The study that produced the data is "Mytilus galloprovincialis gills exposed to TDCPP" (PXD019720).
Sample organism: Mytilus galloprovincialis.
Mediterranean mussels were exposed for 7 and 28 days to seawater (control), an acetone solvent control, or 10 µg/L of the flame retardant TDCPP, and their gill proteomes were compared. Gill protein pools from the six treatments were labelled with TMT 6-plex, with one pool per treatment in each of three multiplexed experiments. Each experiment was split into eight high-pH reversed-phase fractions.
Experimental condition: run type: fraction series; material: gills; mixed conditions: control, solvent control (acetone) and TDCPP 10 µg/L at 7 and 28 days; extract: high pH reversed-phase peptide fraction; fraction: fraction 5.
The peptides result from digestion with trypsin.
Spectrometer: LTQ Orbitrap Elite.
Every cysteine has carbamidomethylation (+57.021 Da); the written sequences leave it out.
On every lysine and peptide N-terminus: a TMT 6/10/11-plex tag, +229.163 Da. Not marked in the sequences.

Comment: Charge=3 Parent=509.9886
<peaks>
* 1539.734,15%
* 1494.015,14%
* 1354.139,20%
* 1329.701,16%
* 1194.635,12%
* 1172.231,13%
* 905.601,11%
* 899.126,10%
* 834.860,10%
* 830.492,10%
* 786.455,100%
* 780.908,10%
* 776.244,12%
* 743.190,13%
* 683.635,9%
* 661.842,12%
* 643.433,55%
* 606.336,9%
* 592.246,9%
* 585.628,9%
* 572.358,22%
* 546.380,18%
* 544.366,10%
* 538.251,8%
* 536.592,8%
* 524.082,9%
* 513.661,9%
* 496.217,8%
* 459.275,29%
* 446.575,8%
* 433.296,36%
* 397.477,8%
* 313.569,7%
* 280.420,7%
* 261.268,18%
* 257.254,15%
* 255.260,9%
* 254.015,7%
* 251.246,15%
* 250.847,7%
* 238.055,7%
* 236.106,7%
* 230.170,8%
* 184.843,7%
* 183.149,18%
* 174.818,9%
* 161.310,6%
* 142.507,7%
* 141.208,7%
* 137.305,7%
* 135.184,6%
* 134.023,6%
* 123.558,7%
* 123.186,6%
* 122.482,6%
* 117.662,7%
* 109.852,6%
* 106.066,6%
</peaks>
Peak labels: 786.455 b6, 643.433 y4, 433.296 y2, 459.275 b3, 572.358 b4, 546.380 y3, 544.366 a4, 230.170 tag ion
Interpretation: TGAIVDVPIGK
Conf.: near certain
PTMs: only the fixed ones
Calculated mass: 1526.9438 Da
Precursor error: +0.1 ppm
Bonds covered: 6 of 10
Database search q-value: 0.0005
Organism: Mytilus galloprovincialis
Observed mass: 1526.944 Da